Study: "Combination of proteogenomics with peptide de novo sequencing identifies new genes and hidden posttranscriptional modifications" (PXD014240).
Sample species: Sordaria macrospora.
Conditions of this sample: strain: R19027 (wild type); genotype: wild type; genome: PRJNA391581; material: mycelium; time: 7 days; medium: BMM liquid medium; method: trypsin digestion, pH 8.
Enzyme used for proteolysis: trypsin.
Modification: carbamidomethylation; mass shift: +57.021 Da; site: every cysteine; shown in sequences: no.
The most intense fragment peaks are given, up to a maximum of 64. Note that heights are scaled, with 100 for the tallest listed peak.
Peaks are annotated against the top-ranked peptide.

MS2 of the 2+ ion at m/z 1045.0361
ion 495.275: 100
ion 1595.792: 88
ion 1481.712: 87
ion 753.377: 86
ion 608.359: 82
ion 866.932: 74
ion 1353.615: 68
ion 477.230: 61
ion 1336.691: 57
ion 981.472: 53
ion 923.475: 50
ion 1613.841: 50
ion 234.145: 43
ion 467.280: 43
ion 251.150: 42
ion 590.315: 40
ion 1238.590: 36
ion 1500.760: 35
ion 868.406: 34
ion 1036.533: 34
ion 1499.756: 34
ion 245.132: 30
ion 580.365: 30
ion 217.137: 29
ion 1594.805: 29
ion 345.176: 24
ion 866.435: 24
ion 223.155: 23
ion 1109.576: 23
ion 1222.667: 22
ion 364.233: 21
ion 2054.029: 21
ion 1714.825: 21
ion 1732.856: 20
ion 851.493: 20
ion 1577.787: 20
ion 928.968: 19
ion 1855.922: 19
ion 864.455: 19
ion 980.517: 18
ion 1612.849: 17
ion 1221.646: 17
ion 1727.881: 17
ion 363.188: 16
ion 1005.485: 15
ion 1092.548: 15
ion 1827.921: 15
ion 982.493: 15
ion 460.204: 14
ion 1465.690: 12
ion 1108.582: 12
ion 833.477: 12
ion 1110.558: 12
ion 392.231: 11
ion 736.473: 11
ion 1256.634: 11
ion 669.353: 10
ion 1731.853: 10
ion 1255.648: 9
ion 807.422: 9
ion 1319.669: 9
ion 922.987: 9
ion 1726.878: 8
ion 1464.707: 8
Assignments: 217.137 = a2+, 223.155 = internal-LH-CO, 234.145 = y2+, 245.132 = b2+, 251.150 = internal-LH, 345.176 = y3-H2O+, 363.188 = y3+, 364.233 = internal-ILH, 460.204 = y4-NH3+, 467.280 = a4+, 477.230 = y4+, 495.275 = b4+, 580.365 = a5+, 590.315 = y5+, 608.359 = b5+, 753.377 = y6+, 833.477 = b7-H2O+, 866.435 = y14++, 868.406 = y7+, 980.517 = b8+, 1108.582 = b9+, 1238.590 = y10+, 1319.669 = b11-NH3+, 1336.691 = b11+, 1353.615 = y11+, 1481.712 = y12+, 1499.756 = b12+, 1500.760 = b12+ isotope, 1594.805 = y13+, 1612.849 = b13+, 1714.825 = y14-NH3+, 1726.878 = b14+, 1727.881 = b14+ isotope, 1731.853 = y14+, 1732.856 = y14+ isotope, 1827.921 = y15-NH3+, 1855.922 = b15+
Peptide candidates:
1. MILHLKDEQLDYLNESK	99%
Error: +0.7 ppm; Share of listed intensity explained: 66%; Bond coverage: 14 of 16; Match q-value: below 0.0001; Protein: Histidine kinase/HSP90-like ATPase domain-containing protein (SMACR_04445, A0A8S8ZWW4); Protein's organism: Sordaria macrospora